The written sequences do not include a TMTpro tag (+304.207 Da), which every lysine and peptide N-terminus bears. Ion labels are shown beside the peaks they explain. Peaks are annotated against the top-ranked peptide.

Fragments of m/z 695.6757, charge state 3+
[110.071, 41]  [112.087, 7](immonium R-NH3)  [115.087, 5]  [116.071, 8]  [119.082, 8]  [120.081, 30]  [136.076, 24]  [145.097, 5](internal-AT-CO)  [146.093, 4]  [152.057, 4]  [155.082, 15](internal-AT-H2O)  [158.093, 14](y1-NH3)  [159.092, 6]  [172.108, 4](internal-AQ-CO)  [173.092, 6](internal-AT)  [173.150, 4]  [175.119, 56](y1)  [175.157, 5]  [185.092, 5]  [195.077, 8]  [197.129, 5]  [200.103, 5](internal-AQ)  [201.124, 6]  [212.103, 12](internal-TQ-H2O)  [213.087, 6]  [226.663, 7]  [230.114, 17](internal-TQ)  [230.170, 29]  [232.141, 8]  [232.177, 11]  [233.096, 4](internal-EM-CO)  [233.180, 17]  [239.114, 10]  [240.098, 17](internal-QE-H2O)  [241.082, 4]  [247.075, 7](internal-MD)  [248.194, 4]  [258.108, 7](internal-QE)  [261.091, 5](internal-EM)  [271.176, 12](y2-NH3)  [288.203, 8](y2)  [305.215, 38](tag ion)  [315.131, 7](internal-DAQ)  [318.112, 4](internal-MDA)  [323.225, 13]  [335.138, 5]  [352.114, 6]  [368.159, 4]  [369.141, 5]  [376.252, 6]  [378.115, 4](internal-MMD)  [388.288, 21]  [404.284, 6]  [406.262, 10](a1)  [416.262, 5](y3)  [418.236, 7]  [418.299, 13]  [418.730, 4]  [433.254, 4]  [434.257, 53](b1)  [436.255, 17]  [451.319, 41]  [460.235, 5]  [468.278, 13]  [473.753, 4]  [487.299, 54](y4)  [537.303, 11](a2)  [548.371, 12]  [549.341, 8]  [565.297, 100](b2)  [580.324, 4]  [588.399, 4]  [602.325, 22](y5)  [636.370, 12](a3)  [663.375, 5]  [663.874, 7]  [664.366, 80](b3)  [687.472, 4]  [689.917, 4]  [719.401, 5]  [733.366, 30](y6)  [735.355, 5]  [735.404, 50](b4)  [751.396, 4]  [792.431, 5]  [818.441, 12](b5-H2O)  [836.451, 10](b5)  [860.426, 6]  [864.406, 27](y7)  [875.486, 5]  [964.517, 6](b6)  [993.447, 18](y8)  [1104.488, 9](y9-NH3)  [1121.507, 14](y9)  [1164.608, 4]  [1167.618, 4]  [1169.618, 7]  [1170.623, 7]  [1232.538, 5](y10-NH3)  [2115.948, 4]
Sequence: EMVATQQEMMDAQLR
Confidence: 0.99
Modifications: only the fixed ones
Molecular formula: C79[13C]7H146N22[15N]2O29S3
Mass error: +1.3 ppm
Matched intensity: 59%
Cleavages seen: 14 of 14
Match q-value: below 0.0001
From protein: NADH dehydrogenase [ubiquinone] 1 beta subcomplex subunit 7 (NDUFB7, P17568)
Protein positions: 38-52
Taxon: Homo sapiens

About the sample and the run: Organism(s): Homo sapiens. Conditions of this sample: strain: LNCaP; material: nuclear lysate. Digestion: trypsin. Spectra were acquired by HCD fragmentation; the instrument was Orbitrap Exploris 480.